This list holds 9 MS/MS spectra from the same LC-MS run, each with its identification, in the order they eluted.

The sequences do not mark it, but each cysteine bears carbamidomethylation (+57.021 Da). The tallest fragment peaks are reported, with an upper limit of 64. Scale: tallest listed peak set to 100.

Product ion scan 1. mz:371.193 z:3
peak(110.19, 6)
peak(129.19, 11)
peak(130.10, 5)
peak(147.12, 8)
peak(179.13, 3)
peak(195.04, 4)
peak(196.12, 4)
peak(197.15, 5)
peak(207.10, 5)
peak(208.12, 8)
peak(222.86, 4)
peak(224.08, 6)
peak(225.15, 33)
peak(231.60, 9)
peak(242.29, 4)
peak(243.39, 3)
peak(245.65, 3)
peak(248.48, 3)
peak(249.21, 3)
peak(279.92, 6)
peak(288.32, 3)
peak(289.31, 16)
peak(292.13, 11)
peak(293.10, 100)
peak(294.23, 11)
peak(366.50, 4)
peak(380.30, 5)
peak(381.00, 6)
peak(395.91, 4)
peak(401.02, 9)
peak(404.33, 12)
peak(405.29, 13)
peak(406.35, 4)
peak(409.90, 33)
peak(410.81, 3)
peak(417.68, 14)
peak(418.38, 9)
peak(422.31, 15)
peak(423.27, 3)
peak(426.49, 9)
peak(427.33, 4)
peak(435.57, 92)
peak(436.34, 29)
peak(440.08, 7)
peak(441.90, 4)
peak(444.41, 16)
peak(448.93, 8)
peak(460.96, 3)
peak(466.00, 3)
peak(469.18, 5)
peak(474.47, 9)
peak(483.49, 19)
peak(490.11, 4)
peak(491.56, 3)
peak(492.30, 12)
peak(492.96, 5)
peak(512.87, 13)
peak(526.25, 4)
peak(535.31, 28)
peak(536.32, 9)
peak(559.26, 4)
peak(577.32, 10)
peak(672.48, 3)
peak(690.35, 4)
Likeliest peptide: SHQSHLQFK (almost certain)
Labelled peaks: 409.90 = b7^2 | 225.15 = b2 | 535.31 = y4 | 483.49 = b8^2 | 444.41 = y7^2 | 289.31 = b5^2 | 422.31 = y3 | 512.87 = y8^2 | 405.29 = y3-17 | 404.33 = y3-18 | 129.19 = y1-18 | 294.23 = y2 | 577.32 = b5 | 474.47 = b8-18^2 | 536.32 = y4 isotope | 147.12 = y1 | 110.19 = immonium H | 380.30 = y6^2 | 197.15 = a2 | 207.10 = b2-18 | 559.26 = b5-18 | 690.35 = b6 | 406.35 = y3-17 isotope | 423.27 = y3 isotope | 672.48 = y5

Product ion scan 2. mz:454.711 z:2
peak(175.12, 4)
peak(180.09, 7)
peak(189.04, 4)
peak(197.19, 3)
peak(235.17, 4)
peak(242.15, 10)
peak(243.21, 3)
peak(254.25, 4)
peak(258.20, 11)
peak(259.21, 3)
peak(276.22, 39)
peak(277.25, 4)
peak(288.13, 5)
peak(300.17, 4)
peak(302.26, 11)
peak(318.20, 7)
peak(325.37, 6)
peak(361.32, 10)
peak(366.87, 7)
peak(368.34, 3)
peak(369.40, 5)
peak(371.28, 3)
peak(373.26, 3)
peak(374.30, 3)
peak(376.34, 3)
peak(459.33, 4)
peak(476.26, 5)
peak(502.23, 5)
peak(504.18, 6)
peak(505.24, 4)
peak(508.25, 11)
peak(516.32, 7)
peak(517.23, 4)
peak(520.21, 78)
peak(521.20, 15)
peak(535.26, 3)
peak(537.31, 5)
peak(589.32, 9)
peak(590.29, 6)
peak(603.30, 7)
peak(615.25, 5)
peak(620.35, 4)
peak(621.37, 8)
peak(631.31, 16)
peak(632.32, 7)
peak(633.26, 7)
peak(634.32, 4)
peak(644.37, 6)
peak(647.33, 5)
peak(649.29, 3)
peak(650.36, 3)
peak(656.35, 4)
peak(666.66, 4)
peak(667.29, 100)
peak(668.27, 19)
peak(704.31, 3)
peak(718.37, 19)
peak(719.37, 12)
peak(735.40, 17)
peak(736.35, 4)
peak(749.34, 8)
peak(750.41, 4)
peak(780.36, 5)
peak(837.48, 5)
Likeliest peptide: AGIM(+15.99)DETR (almost certain)
Labelled peaks: 667.29 = y5 | 520.21 = y4 | 276.22 = y2 | 668.27 = y5 isotope | 521.20 = y4 isotope | 258.20 = y2-18 | 242.15 = b3 | 633.26 = b6 | 504.18 = b5 | 780.36 = y6 | 476.26 = a5 | 502.23 = y4-18 | 615.25 = b6-18 | 175.12 = y1 | 649.29 = y5-18

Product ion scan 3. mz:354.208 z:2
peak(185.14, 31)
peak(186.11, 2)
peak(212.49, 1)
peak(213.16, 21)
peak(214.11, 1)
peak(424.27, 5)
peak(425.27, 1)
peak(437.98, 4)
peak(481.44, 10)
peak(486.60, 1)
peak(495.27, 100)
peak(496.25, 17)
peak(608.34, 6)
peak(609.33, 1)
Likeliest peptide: VIAYGGK (almost certain)
Labelled peaks: 495.27 = y5 | 185.14 = a2 | 213.16 = b2 | 496.25 = y5 isotope | 608.34 = y6 | 424.27 = y4 | 425.27 = y4 isotope | 609.33 = y6 isotope

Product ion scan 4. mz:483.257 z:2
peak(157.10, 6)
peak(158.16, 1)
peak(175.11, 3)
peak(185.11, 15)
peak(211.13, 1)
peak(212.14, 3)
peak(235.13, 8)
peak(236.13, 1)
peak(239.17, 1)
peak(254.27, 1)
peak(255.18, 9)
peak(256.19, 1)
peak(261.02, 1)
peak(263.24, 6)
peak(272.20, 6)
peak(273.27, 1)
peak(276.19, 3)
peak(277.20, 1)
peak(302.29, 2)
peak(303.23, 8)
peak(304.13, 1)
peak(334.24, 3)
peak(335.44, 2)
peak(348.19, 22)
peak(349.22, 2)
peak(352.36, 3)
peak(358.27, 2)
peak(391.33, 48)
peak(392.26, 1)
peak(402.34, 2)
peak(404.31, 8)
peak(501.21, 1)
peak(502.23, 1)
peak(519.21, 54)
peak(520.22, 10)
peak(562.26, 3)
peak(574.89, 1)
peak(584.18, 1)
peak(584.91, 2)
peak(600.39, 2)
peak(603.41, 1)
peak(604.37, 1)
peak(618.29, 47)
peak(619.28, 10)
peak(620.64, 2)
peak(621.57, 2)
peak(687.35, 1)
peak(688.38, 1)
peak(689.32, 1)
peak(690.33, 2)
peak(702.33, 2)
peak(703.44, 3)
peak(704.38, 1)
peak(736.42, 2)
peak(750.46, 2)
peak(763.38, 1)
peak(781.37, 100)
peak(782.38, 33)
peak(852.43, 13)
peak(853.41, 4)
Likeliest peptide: IAYVDQTR (almost certain)
Labelled peaks: 781.37 = y6 | 519.21 = y4 | 391.33 = y6^2 | 618.29 = y5 | 782.38 = y6 isotope | 348.19 = b3 | 185.11 = b2 | 852.43 = y7 | 520.22 = y4 isotope | 619.28 = y5 isotope | 404.31 = y3 | 853.41 = y7 isotope | 562.26 = b5 | 175.11 = y1 | 276.19 = y2 | 690.33 = b6

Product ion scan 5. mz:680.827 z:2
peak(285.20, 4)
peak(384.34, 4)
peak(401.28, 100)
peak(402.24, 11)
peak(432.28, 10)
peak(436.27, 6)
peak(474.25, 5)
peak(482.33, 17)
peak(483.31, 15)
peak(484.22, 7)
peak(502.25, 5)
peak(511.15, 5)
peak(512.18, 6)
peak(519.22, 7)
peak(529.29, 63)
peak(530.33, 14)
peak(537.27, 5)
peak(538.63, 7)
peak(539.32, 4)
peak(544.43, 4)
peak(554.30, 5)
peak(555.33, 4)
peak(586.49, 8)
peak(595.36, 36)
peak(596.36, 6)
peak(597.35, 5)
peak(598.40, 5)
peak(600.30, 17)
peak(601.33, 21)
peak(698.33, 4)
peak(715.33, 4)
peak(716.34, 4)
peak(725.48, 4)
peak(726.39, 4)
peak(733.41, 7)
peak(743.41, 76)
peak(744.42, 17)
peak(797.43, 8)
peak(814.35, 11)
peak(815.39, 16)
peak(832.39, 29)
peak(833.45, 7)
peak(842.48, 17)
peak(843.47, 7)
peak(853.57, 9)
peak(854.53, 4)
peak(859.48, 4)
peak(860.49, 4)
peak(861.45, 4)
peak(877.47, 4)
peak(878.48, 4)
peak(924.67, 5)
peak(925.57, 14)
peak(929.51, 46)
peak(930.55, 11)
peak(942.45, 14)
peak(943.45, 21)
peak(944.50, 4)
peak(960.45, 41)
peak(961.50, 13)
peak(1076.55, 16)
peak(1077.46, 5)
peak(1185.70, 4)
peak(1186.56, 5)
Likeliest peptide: GNLM(+15.99)SVDVQPER (almost certain)
Labelled peaks: 401.28 = y3 | 743.41 = y6 | 529.29 = y4 | 929.51 = y8 | 960.45 = b9 | 595.36 = y10^2 | 832.39 = b8 | 601.33 = b6-17 | 943.45 = b9-17 | 600.30 = b6-18 | 842.48 = y7 | 744.42 = y6 isotope | 815.39 = b8-17 | 1076.55 = y9 | 530.33 = y4 isotope | 942.45 = b9-18 | 961.50 = b9 isotope | 402.24 = y3 isotope | 814.35 = b8-18 | 930.55 = y8 isotope | 432.28 = b4 | 586.49 = y10-18^2 | 843.47 = y7 isotope | 519.22 = b5 | 733.41 = b7 | 833.45 = b8 isotope | 502.25 = b5-17 | 1077.46 = y9 isotope | 1186.56 = b11 | 726.39 = y6-17 | 716.34 = b7-17 | 725.48 = y6-18 | 944.50 = b9-17 isotope | 285.20 = b3 | 715.33 = b7-18

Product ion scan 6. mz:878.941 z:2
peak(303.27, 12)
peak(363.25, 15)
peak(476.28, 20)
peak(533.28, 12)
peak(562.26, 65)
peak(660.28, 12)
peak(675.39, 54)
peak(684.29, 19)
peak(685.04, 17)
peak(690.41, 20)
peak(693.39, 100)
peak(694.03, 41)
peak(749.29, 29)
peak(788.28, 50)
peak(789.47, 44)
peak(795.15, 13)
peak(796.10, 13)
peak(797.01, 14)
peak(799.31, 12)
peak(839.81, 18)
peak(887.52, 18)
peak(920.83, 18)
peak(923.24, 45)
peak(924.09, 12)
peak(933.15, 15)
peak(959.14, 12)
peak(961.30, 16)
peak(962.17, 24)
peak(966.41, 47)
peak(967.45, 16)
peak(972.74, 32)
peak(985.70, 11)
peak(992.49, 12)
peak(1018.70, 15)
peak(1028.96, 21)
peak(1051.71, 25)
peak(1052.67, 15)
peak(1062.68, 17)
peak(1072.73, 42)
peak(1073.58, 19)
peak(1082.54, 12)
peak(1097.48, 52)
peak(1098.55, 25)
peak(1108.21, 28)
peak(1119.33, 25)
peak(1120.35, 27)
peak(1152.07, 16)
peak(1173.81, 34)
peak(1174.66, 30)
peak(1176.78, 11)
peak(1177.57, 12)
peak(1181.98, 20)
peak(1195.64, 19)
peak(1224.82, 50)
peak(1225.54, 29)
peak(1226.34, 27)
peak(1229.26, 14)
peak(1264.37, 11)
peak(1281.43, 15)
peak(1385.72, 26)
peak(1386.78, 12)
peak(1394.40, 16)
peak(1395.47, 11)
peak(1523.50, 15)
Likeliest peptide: EIEPNTGEVIIGSDQR (almost certain)
Labelled peaks: 693.39 = y13^2 | 562.26 = y5 | 675.39 = y6 | 788.28 = y7 | 1174.66 = y11 | 1385.72 = y13 | 684.29 = b6 | 1073.58 = y10 | 1195.64 = b11 | 887.52 = y8 | 1386.78 = y13 isotope | 303.27 = y2 | 1177.57 = b11-18 | 1082.54 = b10

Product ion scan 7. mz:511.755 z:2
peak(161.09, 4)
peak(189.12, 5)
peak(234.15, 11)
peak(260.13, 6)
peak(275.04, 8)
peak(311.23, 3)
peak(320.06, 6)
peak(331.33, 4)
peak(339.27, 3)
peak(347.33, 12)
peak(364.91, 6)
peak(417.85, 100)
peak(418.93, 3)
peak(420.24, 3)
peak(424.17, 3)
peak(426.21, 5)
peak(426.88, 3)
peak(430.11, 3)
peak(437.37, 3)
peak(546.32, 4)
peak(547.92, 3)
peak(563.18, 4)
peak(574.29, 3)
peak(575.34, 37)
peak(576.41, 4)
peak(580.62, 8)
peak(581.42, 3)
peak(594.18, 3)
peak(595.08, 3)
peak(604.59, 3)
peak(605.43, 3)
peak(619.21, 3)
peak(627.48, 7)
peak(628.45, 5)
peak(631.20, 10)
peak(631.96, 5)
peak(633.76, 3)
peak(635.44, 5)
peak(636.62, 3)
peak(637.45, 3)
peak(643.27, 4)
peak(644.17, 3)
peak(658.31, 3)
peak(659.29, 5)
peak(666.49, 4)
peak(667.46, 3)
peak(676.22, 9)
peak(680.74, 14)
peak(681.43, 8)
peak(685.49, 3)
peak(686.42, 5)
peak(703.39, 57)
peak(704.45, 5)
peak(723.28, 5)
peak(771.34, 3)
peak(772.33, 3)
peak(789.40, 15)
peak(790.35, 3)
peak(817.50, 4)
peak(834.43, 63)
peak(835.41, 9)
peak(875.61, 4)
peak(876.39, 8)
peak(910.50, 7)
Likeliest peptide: GMMQDLLSK (almost certain)
Labelled peaks: 417.85 = y7^2 | 834.43 = y7 | 703.39 = y6 | 575.34 = y5 | 789.40 = b7 | 347.33 = y3 | 234.15 = y2 | 835.41 = y7 isotope | 676.22 = b6 | 876.39 = b8 | 320.06 = b3 | 704.45 = y6 isotope | 189.12 = b2 | 659.29 = b6-17 | 161.09 = a2 | 563.18 = b5 | 576.41 = y5 isotope | 430.11 = b4-18 | 658.31 = b6-18 | 772.33 = b7-17 | 790.35 = b7 isotope | 771.34 = b7-18

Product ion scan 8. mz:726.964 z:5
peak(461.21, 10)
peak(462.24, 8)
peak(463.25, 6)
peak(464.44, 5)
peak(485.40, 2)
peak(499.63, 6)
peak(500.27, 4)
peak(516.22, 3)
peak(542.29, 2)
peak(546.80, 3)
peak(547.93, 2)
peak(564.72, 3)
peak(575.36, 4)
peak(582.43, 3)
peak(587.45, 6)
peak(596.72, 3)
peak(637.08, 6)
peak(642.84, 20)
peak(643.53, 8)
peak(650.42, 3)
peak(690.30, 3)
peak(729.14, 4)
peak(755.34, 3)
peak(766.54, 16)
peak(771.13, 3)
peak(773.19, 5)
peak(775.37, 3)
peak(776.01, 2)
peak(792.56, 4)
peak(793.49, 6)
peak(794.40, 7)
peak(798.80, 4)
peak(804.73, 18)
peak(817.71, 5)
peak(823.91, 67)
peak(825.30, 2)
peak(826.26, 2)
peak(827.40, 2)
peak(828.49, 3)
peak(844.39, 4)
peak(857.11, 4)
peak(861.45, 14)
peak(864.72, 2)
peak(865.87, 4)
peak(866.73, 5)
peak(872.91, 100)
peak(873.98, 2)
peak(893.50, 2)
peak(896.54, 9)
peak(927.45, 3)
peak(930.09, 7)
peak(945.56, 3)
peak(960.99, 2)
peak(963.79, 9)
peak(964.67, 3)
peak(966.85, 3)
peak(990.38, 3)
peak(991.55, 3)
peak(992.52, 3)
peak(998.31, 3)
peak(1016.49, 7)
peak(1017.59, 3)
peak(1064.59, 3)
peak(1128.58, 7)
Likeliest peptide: TADEVAEQTAFGDLDAAPVTRPPVVTVMGHVDHGK (highly likely)
Labelled peaks: 872.91 = y25^3 | 823.91 = y24^3 | 642.84 = y18^3 | 804.73 = y23^3 | 766.54 = y22^3 | 896.54 = y26^3 | 963.79 = y18^2 | 1016.49 = b10 | 516.22 = b5 | 1017.59 = b10 isotope | 945.56 = b9

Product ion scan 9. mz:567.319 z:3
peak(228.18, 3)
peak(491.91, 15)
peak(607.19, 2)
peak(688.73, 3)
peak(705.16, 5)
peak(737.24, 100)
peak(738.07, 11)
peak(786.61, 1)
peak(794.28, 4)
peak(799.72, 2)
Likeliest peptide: INPYFLEHIEALIK (highly likely)
Labelled peaks: 737.24 = y12^2 | 491.91 = y12^3 | 794.28 = y13^2 | 228.18 = b2 | 688.73 = y11^2

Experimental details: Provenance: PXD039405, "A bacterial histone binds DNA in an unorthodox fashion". Proteins were proteolysed with trypsin. Peptides were fragmented with CID. Expect fragment mass errors of up to 0.5 m/z.